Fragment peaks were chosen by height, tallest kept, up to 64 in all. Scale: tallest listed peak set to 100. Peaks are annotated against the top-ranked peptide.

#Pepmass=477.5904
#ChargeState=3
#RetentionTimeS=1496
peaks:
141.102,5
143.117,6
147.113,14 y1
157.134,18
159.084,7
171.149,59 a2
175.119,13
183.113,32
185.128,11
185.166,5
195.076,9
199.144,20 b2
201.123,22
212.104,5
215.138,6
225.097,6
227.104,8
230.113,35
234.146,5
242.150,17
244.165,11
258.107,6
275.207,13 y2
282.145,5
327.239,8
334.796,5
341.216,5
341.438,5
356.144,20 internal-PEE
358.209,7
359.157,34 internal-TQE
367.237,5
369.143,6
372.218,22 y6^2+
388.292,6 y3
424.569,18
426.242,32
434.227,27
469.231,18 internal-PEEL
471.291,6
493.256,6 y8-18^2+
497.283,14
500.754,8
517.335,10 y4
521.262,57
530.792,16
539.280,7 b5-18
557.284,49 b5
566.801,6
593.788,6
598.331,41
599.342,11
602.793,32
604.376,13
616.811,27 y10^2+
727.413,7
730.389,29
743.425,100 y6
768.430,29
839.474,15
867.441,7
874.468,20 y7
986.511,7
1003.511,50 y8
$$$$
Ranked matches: {"VVTQEMPEELKK": "very strong, 99%"}
Precursor error: +0.5 ppm
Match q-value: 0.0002
Neutral mass: 1429.749 Da
Order not fixed by the main ion series: T3-Q4, P7-E8

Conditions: Sample from Arabidopsis thaliana. PSB-D Arabidopsis cell suspension cultures expressing AtEH1-linker-TurboID; biotinylated proteins streptavidin-enriched and digested; LC-MS/MS on Q Exactive; Mascot search; enrichment scored against unrelated-bait TurboID datasets. Sample details: strain: PSB-D; material: cell suspension culture. Proteolysis was carried out with trypsin. Analysis was carried out on Q Exactive.